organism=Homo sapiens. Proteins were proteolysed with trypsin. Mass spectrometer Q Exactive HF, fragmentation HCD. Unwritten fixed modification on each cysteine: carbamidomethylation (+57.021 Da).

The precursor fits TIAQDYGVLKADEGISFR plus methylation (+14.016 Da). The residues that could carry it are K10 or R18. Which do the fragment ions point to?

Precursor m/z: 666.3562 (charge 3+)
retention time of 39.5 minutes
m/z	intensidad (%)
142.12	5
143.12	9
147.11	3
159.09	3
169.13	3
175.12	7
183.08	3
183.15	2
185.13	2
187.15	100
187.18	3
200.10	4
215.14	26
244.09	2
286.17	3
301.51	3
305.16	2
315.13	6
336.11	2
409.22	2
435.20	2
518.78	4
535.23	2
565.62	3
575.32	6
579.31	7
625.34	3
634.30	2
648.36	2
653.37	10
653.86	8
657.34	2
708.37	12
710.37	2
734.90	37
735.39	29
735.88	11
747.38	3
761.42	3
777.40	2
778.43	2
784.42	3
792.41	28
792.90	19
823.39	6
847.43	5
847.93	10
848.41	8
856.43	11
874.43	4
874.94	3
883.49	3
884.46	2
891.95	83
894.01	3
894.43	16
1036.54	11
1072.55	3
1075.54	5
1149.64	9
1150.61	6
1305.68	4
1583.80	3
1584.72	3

The location is K10: TIAQDYGVLK(+14.02)ADEGISFR. On the basis of y5 at 579.31, y6 at 708.37 and y8 at 894.43, the site that fits is K10, not R18.

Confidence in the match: 90%
Fragment assignments: 175.12 y1, 185.13 int IA, 187.15 a2, 200.10 int AQ, 215.14 b2, 244.09 int QD, 286.17 b3, 305.16 y2-NH3, 315.13 int AQD, 409.22 y3, 518.78 y9(2+), 575.32 y10(2+), 579.31 y5, 653.37 y12(2+), 708.37 y6, 734.90 y13(2+), 792.41 y14(2+), 823.39 y7, 847.43 y15-H2O(2+), 847.93 y15-NH3(2+), 848.41 b8, 856.43 y15(2+), 891.95 y16(2+), 894.43 y8, 1036.54 y9, 1149.64 y10, 1583.80 y14